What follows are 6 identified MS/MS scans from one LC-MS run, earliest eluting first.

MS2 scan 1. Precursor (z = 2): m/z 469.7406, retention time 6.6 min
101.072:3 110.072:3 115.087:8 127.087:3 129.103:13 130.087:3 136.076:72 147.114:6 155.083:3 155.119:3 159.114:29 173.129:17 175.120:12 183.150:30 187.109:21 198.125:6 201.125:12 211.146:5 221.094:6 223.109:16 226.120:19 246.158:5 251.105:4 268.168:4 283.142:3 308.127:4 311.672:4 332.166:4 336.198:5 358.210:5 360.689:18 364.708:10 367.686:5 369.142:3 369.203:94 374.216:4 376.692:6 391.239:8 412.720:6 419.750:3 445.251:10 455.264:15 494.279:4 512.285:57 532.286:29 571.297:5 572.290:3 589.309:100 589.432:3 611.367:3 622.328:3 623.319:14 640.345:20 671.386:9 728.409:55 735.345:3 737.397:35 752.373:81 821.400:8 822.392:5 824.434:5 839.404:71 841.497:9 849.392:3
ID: VSYGSAQAR 0.99
Explained peaks:
101.07 → Imm-Q
136.08 → Imm-Y
159.11 → a(2)+
175.12 → y(1)+
187.11 → b(2)+
221.09 → YG internal
223.11 → SY-CO internal
246.16 → y(2)+
251.11 → SY internal
308.13 → SYG internal
332.17 → b(3)-H2O+
367.69 → y(7)-H2O++
374.22 → y(3)+
376.69 → y(7)++
445.25 → y(4)+
532.29 → y(5)+
571.30 → y(6)-H2O+
589.31 → y(6)+
735.35 → y(7)-NH3+
752.37 → y(7)+
821.40 → y(8)-H2O+
839.40 → y(8)+
Further peaks fit a co-eluting peptide: LSPQGPPGGK/2 at m/z 469.26, with y(1)+ 147.11, b(2)+ 201.13, y(4)+ 358.21, y(5)+ 455.26, y(6)+ 512.29, y(7)+ 640.35, y(8)+ 737.40, y(9)+ 824.43

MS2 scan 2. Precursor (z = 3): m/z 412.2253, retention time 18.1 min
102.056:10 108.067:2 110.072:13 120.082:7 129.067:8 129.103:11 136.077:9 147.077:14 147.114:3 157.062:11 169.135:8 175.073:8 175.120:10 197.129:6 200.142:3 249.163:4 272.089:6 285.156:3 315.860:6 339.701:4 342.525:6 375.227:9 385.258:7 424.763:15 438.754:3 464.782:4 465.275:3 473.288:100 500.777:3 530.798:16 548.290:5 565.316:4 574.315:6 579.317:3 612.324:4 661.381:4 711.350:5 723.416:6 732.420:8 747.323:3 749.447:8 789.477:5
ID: SSDPVAFSLRR 0.99
Explained peaks:
120.08 → Imm-F
147.08 → a(2)+
157.06 → b(2)-H2O+
169.14 → PV-CO internal
175.07 → b(2)+
175.12 → y(1)+
197.13 → PV internal
272.09 → b(3)-H2O+
315.86 → y(8)+++
375.23 → y(6)++
424.76 → y(7)++
473.29 → y(8)++
530.80 → y(9)++
565.32 → y(10)-H2O++
574.32 → y(10)++
661.38 → y(5)-NH3+
732.42 → y(6)-NH3+
749.45 → y(6)+

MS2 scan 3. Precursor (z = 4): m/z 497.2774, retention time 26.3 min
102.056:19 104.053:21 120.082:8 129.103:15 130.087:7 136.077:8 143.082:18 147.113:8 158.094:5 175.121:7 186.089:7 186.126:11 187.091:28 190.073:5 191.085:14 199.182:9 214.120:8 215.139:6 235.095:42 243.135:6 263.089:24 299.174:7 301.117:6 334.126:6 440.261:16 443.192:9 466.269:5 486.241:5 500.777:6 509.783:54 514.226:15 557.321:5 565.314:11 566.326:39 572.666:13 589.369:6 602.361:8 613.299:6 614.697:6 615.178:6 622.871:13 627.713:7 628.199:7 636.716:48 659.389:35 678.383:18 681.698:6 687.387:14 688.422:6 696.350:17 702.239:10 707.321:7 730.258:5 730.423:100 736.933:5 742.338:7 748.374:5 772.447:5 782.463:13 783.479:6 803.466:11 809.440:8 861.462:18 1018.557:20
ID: NVNDAVELISQDVKEGKK 0.90
Explained peaks:
102.06 → Imm-E
129.10 → y(1)-H2O+
130.09 → y(1)-NH3+
147.11 → y(1)+
186.13 → a(2)+
214.12 → b(2)+
301.12 → NDA internal
443.19 → b(4)+
466.27 → y(8)++
500.78 → y(9)-H2O++
509.78 → y(9)++
514.23 → b(5)+
557.32 → y(10)-H2O++
566.33 → y(10)++
589.37 → y(5)+
613.30 → b(6)+
622.87 → y(11)++
678.38 → y(12)-H2O++
687.39 → y(12)++
736.93 → y(13)++
742.34 → b(7)+
772.45 → y(14)++
803.47 → y(7)+
1018.56 → y(9)+

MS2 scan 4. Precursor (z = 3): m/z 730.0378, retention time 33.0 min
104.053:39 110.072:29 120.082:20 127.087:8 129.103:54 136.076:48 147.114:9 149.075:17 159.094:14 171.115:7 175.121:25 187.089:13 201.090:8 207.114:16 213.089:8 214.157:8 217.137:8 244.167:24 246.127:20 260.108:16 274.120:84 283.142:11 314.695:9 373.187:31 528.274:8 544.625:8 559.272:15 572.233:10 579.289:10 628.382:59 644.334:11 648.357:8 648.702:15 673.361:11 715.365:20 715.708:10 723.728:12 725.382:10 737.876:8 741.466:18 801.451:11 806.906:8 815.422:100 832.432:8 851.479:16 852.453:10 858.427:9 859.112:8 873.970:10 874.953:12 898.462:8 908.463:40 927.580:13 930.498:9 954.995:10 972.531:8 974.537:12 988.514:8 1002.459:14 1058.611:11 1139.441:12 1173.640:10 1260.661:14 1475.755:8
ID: SWVWPGNTSDMSVIPEVKR 0.99
Explained peaks:
104.05 → Imm-M
159.09 → Imm-W
175.12 → y(1)+
246.13 → a(2)+
274.12 → b(2)+
314.70 → y(5)++
373.19 → b(3)+
559.27 → b(4)+
572.23 → PGNTSD internal
628.38 → y(5)+
741.47 → y(6)+
806.91 → y(15)-NH3++
815.42 → y(15)++
908.46 → y(16)++
927.58 → y(8)+
1058.61 → y(9)+
1173.64 → y(10)+
1260.66 → y(11)+
1475.76 → y(13)+

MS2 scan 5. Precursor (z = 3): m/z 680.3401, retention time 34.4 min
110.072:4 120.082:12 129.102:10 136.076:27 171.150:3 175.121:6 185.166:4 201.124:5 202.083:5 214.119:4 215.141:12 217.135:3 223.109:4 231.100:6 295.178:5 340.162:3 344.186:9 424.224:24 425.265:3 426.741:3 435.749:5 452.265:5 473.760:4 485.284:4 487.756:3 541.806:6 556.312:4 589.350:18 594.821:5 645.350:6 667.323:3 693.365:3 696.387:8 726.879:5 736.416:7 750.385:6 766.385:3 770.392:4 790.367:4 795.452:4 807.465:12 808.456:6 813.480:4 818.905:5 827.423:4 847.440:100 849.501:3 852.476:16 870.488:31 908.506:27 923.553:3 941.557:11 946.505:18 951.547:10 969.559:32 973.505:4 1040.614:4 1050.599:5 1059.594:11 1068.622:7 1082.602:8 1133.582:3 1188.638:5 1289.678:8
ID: SDYPNQVNNVTAFPGIFR 0.90
Explained peaks:
120.08 → Imm-F
136.08 → Imm-Y
175.12 → y(1)+
295.18 → y(5)++
589.35 → y(5)+
736.42 → y(6)+
807.47 → y(7)+
908.51 → y(8)+
Further peaks fit a co-eluting peptide: EIARPFVGVVNSYTELVPGHMHLR/4 at m/z 681.12, with y(3)+ 425.27, y(5)+ 693.37, y(6)+ 750.39, y(7)+ 847.44, b(8)+ 870.49, y(8)+ 946.51, b(9)+ 969.56, y(9)+ 1059.59, b(10)+ 1068.62, y(10)+ 1188.64

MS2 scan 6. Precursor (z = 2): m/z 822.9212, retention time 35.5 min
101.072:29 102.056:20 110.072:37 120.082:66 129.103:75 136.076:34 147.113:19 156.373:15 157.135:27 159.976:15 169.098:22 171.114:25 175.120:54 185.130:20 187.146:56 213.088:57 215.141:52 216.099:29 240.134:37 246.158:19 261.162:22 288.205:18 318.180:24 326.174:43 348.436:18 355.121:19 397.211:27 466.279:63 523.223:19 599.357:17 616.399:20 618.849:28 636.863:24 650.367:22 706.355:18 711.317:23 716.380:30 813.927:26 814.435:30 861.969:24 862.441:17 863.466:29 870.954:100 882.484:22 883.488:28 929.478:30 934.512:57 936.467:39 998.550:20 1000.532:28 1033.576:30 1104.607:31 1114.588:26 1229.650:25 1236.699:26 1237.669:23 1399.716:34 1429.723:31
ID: EGADPAAVAFDAIQAAK 0.90
Explained peaks:
101.07 → Imm-Q
102.06 → a(1)+
120.08 → Imm-F
129.10 → y(1)-H2O+
147.11 → y(1)+
240.13 → PAA internal
318.18 → VAF internal
355.12 → b(4)-H2O+
523.22 → b(6)-H2O+
636.86 → y(13)++
711.32 → b(8)+
716.38 → y(7)+
863.47 → y(8)+
934.51 → y(9)+
1033.58 → y(10)+
1104.61 → y(11)+

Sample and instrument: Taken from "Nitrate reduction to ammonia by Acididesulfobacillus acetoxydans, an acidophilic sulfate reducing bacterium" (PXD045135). Species: Acididesulfobacillus acetoxydans. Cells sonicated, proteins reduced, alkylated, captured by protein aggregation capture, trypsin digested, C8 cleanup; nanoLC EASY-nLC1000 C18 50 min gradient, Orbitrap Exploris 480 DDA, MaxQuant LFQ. Sample conditions: strain: DSM 29876; material: cells; medium: anoxic basal medium with glycerol and yeast extract; time: mid-exponential phase; treatment: nitrate as electron acceptor (20 mM nitrate). Proteins were digested with trypsin. Instrument: Orbitrap Exploris 480; fragmentation: HCD.